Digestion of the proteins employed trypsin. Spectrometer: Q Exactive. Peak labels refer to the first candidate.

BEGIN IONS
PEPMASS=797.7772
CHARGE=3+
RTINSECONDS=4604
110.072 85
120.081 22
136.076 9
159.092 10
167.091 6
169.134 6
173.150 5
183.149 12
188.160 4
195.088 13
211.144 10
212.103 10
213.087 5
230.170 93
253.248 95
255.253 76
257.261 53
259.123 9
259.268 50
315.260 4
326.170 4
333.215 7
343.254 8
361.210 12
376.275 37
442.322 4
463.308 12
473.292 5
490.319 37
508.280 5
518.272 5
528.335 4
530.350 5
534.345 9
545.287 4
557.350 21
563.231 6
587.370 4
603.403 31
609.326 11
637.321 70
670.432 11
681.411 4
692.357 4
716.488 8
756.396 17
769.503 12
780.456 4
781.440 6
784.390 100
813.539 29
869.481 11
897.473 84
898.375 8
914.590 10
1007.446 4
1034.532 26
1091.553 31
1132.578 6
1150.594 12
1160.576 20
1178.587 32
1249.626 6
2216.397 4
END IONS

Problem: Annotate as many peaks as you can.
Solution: immonium H 110.072, immonium F 120.081, int. HG-CO 167.091, int. PI-CO 183.149, int. HG 195.088, int. PI 211.144, cleaved tag 230.170, a1 333.215, b1 361.210, y1 376.275, y2-NH3 473.292, y2 490.319, b2 508.280, y3 603.403, a3 609.326, b3 637.321, y4 716.488, a4 756.396, b4 784.390, y5 813.539, a5 869.481, b5 897.473, y6 914.590, b6 1034.532, b7 1091.553, a8 1150.594, b8-H2O 1160.576, b8 1178.587, b9 1249.626

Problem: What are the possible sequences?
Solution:
- [TMT6plex]-MFEFLHGSALDTPIINK[TMT6plex] | 99%

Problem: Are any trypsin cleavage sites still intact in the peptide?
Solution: The peptide contains none.

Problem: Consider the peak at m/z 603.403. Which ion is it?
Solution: m/z 603.403 is y3: the last 3 residues (INK), charge 1+.

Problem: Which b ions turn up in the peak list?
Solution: b1, b2, b3, b4, b5, b6, b7, b8 and b9.